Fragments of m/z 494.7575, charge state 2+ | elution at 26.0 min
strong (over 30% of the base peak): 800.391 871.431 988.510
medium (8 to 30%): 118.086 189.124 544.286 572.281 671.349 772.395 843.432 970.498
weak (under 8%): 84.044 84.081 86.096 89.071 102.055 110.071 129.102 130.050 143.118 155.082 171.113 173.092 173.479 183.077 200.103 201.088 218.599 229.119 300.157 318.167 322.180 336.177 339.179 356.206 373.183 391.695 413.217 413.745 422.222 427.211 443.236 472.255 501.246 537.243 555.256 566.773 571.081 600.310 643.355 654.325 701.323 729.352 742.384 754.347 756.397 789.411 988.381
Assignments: y1 (118.086) | y2 (189.124) | y3 (318.167) | y7 (789.411) | b2 (200.103) | b3 (356.206) | b4 (443.236) | b5 (572.281) | b6 (671.349) | b6(2+) (336.177) | b7 (800.391) | b8 (871.431) | y2-H2O (171.113) | y3-H2O (300.157) | b2-NH3 (183.077) | b3-NH3 (339.179) | b5-NH3 (555.256) | b6-NH3 (654.325) | b7-H2O(2+) (391.695) | b8-H2O(2+) (427.211) | a5 (544.286) | a6 (643.355) | a7 (772.395) | a8 (843.432) | prec (988.510) | internal EA-CO (173.092) | internal EA (201.088) | internal EV (229.119) | internal RSE (373.183) | internal RSEV (472.255) | internal QRSE (501.246) | immonium E-H2O (84.044) | immonium E (102.055)
Shortlist:
1. AQRSEVEAV	0.99
Precursor mass error: +1.9 ppm | Explained intensity: 90% | Bond coverage: 7 of 8 | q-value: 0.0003 | Species: Homo sapiens | Residues the ladder does not order: A1-Q2

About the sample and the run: Taxonomy: Homo sapiens. Sample conditions: run type: fraction series; strain: SK-N-MC expressing HLA-A*02:01; material: cells; health: Ewing sarcoma; treatment: untreated; extract: HLA class I peptides (bb7.2 immunoprecipitation); fraction: 10. Digestion enzyme: none used. Instrument used: Orbitrap Fusion.